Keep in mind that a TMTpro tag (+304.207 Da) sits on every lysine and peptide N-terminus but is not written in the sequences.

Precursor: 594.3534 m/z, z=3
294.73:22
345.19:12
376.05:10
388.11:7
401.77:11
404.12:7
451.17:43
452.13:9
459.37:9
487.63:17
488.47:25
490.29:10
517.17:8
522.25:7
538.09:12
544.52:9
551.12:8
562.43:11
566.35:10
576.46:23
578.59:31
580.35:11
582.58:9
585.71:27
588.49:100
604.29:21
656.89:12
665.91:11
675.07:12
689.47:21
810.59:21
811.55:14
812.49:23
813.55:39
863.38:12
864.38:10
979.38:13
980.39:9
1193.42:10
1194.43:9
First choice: VLSPYDLTHK
Assignment confidence: firm
Theoretical neutral mass: 1780.0380 Da | Intensity explained: 38% | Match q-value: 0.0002 | Protein: Large ribosomal subunit protein uL16m (MRPL16, Q9NX20) | Residues: 229-238 | Precursor neutral mass: 1780.038 Da
Peak labels: 294.73 [y2²⁺], 345.19 [y3²⁺], 376.05 [a1], 401.77 [y4²⁺], 404.12 [b1], 451.17 [y1], 452.13 [y1 iso1], 459.37 [y5²⁺], 490.29 [b6²⁺], 517.17 [b2], 580.35 [y7-H2O²⁺], 604.29 [b3], 656.89 [b9-H2O²⁺], 665.91 [b9²⁺], 689.47 [y3 or y9²⁺], 979.38 [b6], 980.39 [b6 iso1], 1193.42 [b8], 1194.43 [b8 iso1]

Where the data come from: The material is from Homo sapiens. Experimental condition: strain: THP-1; material: cells, anti-FLAG immunoprecipitate; treatment: anti-FLAG pull-down; mixed bait: parental, FLAG-KANSL2, FLAG-KANSL3, FLAG-KAT8. The peptides result from digestion with trypsin. MS2 spectra: CID, acquired on Orbitrap Fusion Lumos. Fragment m/z values are accurate only to about 0.5.